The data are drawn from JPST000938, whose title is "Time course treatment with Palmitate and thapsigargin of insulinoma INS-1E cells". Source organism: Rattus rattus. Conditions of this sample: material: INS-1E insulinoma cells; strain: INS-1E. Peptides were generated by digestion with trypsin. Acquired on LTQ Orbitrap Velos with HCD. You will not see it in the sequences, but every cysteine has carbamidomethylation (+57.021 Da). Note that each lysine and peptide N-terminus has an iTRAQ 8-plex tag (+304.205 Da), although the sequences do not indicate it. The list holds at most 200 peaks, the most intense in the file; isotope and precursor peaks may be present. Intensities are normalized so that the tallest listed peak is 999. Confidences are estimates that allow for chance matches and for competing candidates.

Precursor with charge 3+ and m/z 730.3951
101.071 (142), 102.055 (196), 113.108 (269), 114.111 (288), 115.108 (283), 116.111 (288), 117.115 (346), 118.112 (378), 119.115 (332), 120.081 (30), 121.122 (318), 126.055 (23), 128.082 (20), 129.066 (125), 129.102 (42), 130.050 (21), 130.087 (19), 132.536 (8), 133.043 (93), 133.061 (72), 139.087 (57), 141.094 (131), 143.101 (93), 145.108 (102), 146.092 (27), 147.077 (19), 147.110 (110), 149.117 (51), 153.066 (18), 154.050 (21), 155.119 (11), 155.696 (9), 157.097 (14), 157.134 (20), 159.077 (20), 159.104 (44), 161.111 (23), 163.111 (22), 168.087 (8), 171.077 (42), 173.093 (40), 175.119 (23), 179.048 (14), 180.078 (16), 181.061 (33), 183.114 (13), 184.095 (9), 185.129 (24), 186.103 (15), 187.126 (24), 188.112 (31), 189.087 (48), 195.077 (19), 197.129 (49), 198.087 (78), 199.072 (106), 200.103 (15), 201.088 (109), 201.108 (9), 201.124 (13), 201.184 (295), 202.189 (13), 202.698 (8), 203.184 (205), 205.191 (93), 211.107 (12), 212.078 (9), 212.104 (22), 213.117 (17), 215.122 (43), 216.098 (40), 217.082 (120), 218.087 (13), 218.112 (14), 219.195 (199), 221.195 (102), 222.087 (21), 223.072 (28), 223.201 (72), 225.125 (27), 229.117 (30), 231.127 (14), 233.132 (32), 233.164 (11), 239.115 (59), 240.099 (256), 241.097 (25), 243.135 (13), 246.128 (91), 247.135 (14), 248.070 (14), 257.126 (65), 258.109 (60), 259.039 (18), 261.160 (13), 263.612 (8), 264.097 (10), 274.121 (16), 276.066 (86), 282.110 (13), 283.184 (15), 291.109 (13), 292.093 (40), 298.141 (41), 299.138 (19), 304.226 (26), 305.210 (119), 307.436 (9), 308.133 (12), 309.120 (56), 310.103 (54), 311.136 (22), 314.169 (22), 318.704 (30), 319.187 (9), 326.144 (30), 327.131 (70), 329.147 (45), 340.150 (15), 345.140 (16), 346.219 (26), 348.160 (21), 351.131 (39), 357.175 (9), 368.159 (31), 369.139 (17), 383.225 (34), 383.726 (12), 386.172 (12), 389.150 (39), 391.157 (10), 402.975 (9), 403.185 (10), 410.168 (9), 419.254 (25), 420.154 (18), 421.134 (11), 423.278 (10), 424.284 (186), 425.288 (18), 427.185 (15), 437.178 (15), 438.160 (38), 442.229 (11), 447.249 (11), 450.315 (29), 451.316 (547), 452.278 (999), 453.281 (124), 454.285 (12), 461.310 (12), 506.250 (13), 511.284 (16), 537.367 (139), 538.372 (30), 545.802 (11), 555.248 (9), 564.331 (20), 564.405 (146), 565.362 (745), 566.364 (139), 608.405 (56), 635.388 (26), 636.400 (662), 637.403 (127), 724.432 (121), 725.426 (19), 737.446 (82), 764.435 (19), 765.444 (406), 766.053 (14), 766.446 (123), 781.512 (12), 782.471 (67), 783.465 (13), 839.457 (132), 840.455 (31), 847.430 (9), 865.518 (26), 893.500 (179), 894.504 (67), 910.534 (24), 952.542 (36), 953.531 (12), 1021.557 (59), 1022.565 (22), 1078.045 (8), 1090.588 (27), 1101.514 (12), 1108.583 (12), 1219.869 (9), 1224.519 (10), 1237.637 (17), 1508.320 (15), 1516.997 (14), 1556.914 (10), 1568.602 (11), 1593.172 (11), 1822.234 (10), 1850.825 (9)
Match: FLAEQQSEIDCLK (prob. 99%)
Molecular formula: C82[13C]14H157N23[15N]2O30S | Monoisotopic mass: 2188.1659 Da | Backbone bonds with an ion: 12 of 12 | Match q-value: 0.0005 | Protein: Nucleoprotein TPR (Tpr, F1MA98) | Measured neutral mass: 2188.163 Da | Order not shown by the fragments: none
Labelled peaks:
ion	m/z
imm. Q	101.071
imm. E	102.055
tag reporter	113.108
tag reporter	114.111
tag reporter	115.108
tag reporter	116.111
tag reporter	117.115
tag reporter	118.112
tag reporter	119.115
tag reporter	121.122
imm. C(cam)	133.043
int LA-CO	157.134
int AE-CO	173.093
int LA	185.129
int SE-CO	189.087
int QS-H2O	198.087
int SE-H2O	199.072
int AE	201.088
int ID-CO	201.124
int QS	216.098
int SE	217.082
int SE isotope	218.087
int EI-H2O	225.125
int ID	229.117
int EQ-H2O	240.099
int EI	243.135
int CL-CO	246.128
int CL-CO isotope	247.135
int DC-CO	248.070
int QQ	257.126
int EQ	258.109
int CL	274.121
int DC	276.066
intact tag	305.210
int AEQ-H2O	311.136
int LAE	314.169
int QSE-H2O	327.131
int AEQ	329.147
int QSE	345.140
int EQQ-H2O	368.159
int EQQ	386.172
int IDC	389.150
a1	424.284
a1 isotope	425.288
int LAEQ	442.229
y1	451.316
b1	452.278
b1 isotope	453.281
b1 2nd isotope	454.285
a2	537.367
a2 isotope	538.372
y2	564.405
b2	565.362
b2 isotope	566.364
a3	608.405
b3	636.400
b3 isotope	637.403
y3	724.432
y3 isotope	725.426
a4	737.446
b4	765.444
b4 isotope	766.446
y4	839.457
y4 isotope	840.455
b5	893.500
b5 isotope	894.504
y5	952.542
y5 isotope	953.531
b6	1021.557
b6 isotope	1022.565
b7-H2O	1090.588
b7	1108.583
b8	1237.637